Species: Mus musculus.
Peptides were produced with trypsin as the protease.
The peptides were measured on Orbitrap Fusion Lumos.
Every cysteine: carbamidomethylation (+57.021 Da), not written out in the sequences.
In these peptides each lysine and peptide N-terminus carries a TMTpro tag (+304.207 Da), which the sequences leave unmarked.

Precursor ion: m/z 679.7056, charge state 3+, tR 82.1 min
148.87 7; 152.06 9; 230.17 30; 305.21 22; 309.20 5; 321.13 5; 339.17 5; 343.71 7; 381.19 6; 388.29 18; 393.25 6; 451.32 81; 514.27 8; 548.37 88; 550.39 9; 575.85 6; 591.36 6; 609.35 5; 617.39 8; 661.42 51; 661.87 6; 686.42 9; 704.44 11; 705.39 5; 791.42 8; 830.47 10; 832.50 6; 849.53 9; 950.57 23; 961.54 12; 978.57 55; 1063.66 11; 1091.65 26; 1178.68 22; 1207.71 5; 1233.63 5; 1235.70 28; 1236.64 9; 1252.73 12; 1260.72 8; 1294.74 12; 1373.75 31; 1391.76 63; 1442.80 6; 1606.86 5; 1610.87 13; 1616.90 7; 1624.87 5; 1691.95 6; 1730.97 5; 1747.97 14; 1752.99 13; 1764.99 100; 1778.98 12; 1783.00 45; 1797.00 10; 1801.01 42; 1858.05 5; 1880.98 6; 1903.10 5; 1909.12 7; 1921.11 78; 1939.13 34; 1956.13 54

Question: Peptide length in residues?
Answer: It has 12 residues.

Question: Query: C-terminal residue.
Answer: Lysine, written K.

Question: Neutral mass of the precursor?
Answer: 2036.095 Da, calculated as (m/z − 1.00728) × 3.

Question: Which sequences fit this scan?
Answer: RFIQELSGSS(+79.97)PK
Confidence: 0.99

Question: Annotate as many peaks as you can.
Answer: 548.37: y2, 451.32: y1, 1391.76: b10-H3PO4, 978.57: b5, 1235.70: b8, 1091.65: b6, 950.57: a5, 1178.68: b7, 305.21: whole tag, 961.54: b5-NH3, 1063.66: a6, 704.44: b3-NH3, 849.53: b4, 617.39: y3-H3PO4, 832.50: b4-NH3, 661.87: b9 2+, 591.36: b2-NH3, 609.35: b8-H2O 2+, 309.20: y3-H3PO4 2+, 1207.71: a8

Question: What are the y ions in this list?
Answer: y1 and y2.

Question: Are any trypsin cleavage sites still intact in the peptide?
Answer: Missed cleavages: 1; C-terminal to R1.

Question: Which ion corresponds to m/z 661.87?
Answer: At m/z 661.87: b9 2+, corresponding to the first 9 residues (RFIQELSGS), charge 2+.